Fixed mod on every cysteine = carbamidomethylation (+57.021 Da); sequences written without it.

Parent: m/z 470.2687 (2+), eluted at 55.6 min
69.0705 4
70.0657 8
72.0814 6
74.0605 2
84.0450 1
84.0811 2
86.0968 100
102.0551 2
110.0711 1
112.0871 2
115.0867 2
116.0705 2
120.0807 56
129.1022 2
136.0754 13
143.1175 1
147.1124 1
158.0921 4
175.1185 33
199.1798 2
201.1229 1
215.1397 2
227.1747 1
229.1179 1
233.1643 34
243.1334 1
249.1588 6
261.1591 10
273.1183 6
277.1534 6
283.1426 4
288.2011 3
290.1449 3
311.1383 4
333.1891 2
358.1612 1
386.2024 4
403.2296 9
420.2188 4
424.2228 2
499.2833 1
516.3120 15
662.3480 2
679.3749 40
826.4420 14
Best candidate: IFYLLDR
Reliability: very strong
Theoretical neutral mass: 938.5226 Da; Explained intensity: 89%; Bonds covered: 6 of 6; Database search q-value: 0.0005; Source protein: ABC transmembrane type-1 domain-containing protein (PTTT1_LOCUS41032, A0A8J9TAL0); Neutral mass: 938.523 Da
Assignments:
86.0968: immonium L/I
120.0807: immonium F
679.3749: y5+
233.1643: a2+
175.1185: y1+
516.3120: y4+
826.4420: y6+
136.0754: immonium Y
261.1591: b2+
403.2296: y3+
277.1534: internal YL
249.1588: internal YL-CO
273.1183: y2-NH3+
386.2024: y3-NH3+
283.1426: internal FY-CO
158.0921: y1-NH3+
311.1383: internal FY
290.1449: y2+
424.2228: b3+
199.1798: internal LL-CO
662.3480: y5-NH3+
112.0871: immonium R-NH3
201.1229: internal LD-CO
229.1179: internal LD
227.1747: internal LL
499.2833: y4-NH3+

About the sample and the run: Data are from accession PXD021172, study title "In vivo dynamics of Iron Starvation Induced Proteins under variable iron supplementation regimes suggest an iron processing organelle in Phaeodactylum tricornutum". This one is from Phaeodactylum tricornutum. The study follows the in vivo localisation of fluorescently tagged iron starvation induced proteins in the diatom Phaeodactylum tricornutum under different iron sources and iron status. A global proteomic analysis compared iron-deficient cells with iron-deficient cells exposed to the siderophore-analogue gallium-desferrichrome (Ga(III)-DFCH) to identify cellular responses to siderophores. Cells grown in Mf medium, then 3 days iron-deficient ± 1 µM Ga(III)-DFCH; sonication with digitonin, acetone precipitation, trypsin digestion, ZipTip desalting; nanoLC C18 50 cm, 2 h gradient, Q Exactive Plus, HCD Top20 DDA. Conditions of this sample: material: cells. Peptides were produced with trypsin as the protease. Source instrument: Q Exactive Plus.